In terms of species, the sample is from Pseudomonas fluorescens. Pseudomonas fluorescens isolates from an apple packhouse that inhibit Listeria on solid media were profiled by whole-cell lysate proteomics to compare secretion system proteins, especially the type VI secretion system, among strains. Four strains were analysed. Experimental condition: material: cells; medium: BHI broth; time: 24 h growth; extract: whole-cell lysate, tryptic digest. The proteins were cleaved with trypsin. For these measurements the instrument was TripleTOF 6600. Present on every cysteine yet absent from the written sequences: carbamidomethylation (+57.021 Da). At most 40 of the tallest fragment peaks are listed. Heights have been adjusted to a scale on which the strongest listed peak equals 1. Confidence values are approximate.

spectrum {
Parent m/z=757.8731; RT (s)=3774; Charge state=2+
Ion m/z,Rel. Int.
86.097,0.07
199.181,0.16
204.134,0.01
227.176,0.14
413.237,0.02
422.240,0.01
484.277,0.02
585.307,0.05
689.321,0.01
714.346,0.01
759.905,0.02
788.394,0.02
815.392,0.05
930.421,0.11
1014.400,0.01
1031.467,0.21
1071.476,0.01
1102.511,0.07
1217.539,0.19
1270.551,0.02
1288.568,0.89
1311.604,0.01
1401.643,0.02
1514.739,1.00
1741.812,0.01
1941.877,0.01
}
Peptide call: IIADATDTEYFAGK
P(correct): 99%
Mods: none; Molecular formula: C68H103N15O24; Mass error: +1.1 ppm; Bond coverage: 11 of 13; Species: Pseudomonas fluorescens
Peak labels:
imm(L/I): 86.097
a2: 199.181
y2: 204.134
b2: 227.176
b4: 413.237
y4: 422.240
b5: 484.277
y5: 585.307
y6: 714.346
y7: 815.392
y8: 930.421
y9: 1031.467
y10: 1102.511
y11: 1217.539
y12-H2O: 1270.551
y12: 1288.568
b12: 1311.604
y13: 1401.643
precursor: 1514.739